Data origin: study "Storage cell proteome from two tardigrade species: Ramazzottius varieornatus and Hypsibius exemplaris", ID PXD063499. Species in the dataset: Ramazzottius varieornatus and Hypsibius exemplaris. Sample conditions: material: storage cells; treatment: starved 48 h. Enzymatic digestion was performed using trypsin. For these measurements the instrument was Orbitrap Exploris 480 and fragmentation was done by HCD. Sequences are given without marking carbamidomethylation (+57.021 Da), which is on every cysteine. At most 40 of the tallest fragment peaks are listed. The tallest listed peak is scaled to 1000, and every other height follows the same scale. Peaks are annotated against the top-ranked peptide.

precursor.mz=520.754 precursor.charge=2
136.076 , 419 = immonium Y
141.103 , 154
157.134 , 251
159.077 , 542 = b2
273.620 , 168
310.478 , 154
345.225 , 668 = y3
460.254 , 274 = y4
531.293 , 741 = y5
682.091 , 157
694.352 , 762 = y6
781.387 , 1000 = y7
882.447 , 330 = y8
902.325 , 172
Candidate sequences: {"TGTSYADIGR": "firm, 99%"}
Calculated monoisotopic mass: 1039.4934 Da
Intensity explained: 82%
Cleavages seen: 6 of 9
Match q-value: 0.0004
Source protein: Hydroxymethylglutaryl-CoA synthase (BV898_14294, A0A1W0W885)
Protein positions: 98-107
Organism: Hypsibius exemplaris
Precursor neutral mass: 1039.493 Da
Order taken from the database: T1-G2, I8-R10